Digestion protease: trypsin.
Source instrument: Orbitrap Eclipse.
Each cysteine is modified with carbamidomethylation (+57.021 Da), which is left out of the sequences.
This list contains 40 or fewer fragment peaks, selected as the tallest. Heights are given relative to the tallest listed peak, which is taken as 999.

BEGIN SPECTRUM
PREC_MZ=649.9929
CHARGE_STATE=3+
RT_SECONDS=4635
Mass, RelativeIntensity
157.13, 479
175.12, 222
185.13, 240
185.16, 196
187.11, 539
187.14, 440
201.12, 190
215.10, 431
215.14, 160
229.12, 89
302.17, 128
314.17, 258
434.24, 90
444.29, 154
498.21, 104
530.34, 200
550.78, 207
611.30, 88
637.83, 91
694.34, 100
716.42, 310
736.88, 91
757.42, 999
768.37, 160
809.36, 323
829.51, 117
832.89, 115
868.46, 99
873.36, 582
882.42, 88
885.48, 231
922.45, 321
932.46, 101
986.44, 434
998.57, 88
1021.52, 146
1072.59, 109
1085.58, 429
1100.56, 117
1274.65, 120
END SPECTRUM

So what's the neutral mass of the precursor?
1946.957 Da, obtained as 3 × (m/z − 1.00728).

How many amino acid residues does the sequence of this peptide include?
It has 16 residues.

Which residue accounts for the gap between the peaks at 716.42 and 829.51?
That is a gap of 113.09, so it matches leucine or isoleucine (L/I) (residue mass 113.08).

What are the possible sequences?
ALVENM[Oxidation]SDQDIWNLKR
Estimated confidence: confident

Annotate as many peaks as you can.
175.12  y1
530.34  y4
716.42  y5
829.51  y6
1072.59  y8
1274.65  y10
637.83  y10(2+)
768.37  y12(2+)
832.89  y13(2+)
882.42  y14(2+)
185.13  b2
157.13  a2
Likely interfering peptide: DVVIDM[Oxidation]LCYR (2+, m/z 650.31): b2 215.10, b3 314.17, y3 498.21, y4 611.30, y6 873.36, y7 986.44